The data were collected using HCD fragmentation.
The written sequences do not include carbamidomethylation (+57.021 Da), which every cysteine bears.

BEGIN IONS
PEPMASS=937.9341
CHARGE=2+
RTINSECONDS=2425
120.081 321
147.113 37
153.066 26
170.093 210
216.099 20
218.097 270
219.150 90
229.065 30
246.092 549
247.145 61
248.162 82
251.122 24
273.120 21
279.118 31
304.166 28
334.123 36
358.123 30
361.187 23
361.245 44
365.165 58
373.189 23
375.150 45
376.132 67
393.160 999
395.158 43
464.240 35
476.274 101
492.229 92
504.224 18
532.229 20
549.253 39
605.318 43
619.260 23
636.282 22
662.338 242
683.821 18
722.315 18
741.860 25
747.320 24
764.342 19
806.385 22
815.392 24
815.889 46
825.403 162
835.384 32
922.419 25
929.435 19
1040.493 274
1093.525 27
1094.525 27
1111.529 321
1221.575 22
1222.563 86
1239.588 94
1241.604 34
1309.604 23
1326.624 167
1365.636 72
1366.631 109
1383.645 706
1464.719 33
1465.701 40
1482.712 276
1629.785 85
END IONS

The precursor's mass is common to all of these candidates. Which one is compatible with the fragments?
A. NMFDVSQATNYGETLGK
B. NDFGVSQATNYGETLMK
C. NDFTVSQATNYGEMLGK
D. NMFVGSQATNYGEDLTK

Candidate D. b and y ions that find a matching peak: 7 for A, 1 for B, 1 for C and 23 for D.

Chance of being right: 99%
Ions assigned:
immonium F: 120.081
y1: 147.113
int SQ: 216.099
a2: 218.097
int FV-CO: 219.150
b2-NH3: 229.065
b2: 246.092
int FV: 247.145
y2: 248.162
int MF-CO: 251.122
int GSQ: 273.120
int MF: 279.118
int FVG: 304.166
y3: 361.245
a3: 365.165
b3-H2O: 375.150
b3-NH3: 376.132
b3: 393.160
y4: 476.274
b4: 492.229
b5-NH3: 532.229
b5: 549.253
y5: 605.318
b6-NH3: 619.260
b6: 636.282
y6: 662.338
y14^2: 741.860
b7-NH3: 747.320
b7: 764.342
y15-H2O^2: 806.385
y15^2: 815.392
y15^2 isotope: 815.889
y7: 825.403
b8: 835.384
y8-NH3: 922.419
y9: 1040.493
y10-H2O: 1093.525
y10-H2O isotope: 1094.525
y10: 1111.529
y11-H2O: 1221.575
y11-NH3: 1222.563
y11: 1239.588
y12-NH3: 1309.604
y12: 1326.624
y13-H2O: 1365.636
y13-H2O isotope: 1366.631
y13: 1383.645
y14: 1482.712
y15: 1629.785